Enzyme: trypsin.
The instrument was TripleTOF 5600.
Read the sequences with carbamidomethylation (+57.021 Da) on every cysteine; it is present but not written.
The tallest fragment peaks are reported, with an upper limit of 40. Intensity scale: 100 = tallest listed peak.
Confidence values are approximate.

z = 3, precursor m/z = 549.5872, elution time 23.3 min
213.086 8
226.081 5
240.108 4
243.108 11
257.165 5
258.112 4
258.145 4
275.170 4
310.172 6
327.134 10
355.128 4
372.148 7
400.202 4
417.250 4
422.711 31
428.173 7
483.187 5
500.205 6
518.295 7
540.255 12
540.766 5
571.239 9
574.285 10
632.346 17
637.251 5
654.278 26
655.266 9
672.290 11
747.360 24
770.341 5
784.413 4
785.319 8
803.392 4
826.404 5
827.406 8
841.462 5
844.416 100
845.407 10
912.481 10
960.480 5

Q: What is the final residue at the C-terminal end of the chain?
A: Lysine, symbol K.

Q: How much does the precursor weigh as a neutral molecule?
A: It comes to 1645.740 Da, via (m/z − 1.00728) × 3.

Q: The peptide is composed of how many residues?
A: Peptide length = 15 residues.

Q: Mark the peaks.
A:
y2	275.170
y4	417.250
y5	518.295
y6	632.346
y7	747.360
y8	844.416
y8^2+	422.711
y11^2+	574.285
b2	243.108
b3	372.148
b4	500.205
b5	571.239
b6	672.290
y2-17	258.145
y8-18	826.404
b2-17	226.081
b3-17	355.128
b4-17	483.187
b6-18	654.278
b6-17	655.266
b7-18	785.319
int PD	213.086
int PDNT	428.173

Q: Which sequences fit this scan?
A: {"NQEQATMPDNTAAQK": "confident, 99%"}

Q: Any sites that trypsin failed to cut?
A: No missed sites.